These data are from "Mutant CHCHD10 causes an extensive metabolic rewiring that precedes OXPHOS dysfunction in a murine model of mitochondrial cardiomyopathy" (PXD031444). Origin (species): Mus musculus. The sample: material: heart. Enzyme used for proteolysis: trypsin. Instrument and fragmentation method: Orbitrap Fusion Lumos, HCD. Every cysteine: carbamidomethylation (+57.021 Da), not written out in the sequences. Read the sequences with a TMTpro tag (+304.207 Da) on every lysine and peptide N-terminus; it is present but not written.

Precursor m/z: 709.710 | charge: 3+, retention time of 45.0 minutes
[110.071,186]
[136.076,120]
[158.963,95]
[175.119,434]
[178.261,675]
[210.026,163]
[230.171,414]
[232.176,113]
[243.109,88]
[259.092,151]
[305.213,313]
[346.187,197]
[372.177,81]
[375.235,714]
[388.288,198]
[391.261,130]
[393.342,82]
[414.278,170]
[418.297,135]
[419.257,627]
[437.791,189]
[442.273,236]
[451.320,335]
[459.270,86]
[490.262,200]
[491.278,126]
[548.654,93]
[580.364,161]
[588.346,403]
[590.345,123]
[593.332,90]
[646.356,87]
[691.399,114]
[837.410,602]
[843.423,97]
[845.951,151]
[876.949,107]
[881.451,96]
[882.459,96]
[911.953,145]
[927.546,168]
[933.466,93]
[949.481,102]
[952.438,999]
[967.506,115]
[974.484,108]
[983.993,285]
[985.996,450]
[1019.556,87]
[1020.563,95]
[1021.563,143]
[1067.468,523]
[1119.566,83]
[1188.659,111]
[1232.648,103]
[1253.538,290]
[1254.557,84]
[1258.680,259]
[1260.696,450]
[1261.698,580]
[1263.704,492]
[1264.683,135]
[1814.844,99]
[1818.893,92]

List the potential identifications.
HKWN[Deamidated]DFAEDSLR
Reliability: secure, 99%

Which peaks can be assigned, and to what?
952.438: y8 | 375.235: y3 | 837.410: y7 | 1067.468: y9 | 175.119: y1 | 588.346: b4^2+ | 305.213: tag ion | 1253.538: y10 | 442.273: b1 | 490.262: y4 | 437.791: b2^2+ | 110.071: immonium H | 414.278: a1 | 911.953: b10-NH3^2+ | 876.949: b9^2+ | 843.423: y11^2+

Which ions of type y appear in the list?
y1, y3, y4, y7, y8, y9, y10 and y11.

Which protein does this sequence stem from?
Dynamin-like GTPase OPA1, mitochondrial (Opa1, P58281), residues 712 to 723 (other genes whose proteins hold it: 1).

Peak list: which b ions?
b1, b2, b4 and b9.

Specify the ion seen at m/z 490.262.
The identity of the m/z 490.262 peak is y4: the last 4 residues (DSLR), charge 1+.